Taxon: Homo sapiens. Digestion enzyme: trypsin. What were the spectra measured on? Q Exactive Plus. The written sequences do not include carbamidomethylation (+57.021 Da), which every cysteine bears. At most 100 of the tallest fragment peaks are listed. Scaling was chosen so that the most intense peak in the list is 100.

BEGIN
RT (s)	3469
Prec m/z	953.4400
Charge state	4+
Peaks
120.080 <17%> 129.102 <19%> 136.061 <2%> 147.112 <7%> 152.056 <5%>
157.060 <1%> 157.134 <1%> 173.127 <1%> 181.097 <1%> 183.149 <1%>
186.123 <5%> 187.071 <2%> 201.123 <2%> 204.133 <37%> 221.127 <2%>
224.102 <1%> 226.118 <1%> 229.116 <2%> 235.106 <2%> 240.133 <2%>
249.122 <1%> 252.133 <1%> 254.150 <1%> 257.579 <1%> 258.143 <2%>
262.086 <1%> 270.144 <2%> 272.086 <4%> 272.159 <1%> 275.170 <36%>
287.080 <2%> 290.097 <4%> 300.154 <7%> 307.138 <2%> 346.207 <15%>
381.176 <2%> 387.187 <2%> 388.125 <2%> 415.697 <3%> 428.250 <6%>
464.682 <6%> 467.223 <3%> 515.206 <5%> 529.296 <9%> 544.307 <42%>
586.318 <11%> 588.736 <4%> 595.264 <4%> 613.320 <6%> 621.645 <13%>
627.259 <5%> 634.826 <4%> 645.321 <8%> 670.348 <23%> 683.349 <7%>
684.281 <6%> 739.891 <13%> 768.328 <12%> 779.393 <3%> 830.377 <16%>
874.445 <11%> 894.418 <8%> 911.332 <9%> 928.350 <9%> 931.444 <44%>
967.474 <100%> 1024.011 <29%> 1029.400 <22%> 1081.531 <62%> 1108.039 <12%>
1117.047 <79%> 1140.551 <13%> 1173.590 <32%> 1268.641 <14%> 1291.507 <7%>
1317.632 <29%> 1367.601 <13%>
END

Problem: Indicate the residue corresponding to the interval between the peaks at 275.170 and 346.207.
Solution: The interval measures 71.037 and matches alanine (A), residue mass 71.037.

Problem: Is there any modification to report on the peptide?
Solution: Yes. On the peptide: phosphorylation on S32.

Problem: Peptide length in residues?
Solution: The peptide has 38 residues.

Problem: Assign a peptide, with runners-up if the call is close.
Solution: KEGITGPPADSSKPIGPDDAIDALSSDFTCGS[Phospho]PTAAGK
ID confidence: secure, 99%
Next best: none

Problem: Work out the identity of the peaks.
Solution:
mz,ion
120.08,Imm-F
129.10,y1-H2O+
147.11,y1+
173.13,internal-LS-CO
186.12,y2-H2O+
187.07,internal-EG
201.12,internal-LS
204.13,y2+
221.13,internal-FT-CO
229.12,internal-ID
240.13,b2-H2O+
249.12,internal-FT
252.13,internal-GPP
254.15,internal-GIT-H2O
258.14,b2+
262.09,internal-TC
270.14,internal-PTA
272.09,internal-DSS-H2O
272.16,internal-GIT
275.17,y3+
290.10,internal-DSS
300.15,internal-EGI
346.21,y4+
381.18,internal-PPAD
387.19,internal-DALS
415.70,y9-H3PO4++
428.25,b4+
464.68,y9++
515.21,y10++
529.30,b5+
544.31,y6+
586.32,b6+
588.74,y11++
613.32,y7-H3PO4+
621.65,b19+++
627.26,internal-PDDAID
634.83,b13++
645.32,b20+++
670.35,y8-H3PO4+
683.35,b14++
739.89,b15++
768.33,y8+
830.38,y9-H3PO4+
874.45,b18++
911.33,y9-NH3+
928.35,y9+
967.47,b20++
1024.01,b21++
1029.40,y10+
1081.53,b22++
1108.04,b23-H2O++
1117.05,b23++
1140.55,b12+
1173.59,b24++
1268.64,b13+
1291.51,y12+
1367.60,y14-H3PO4+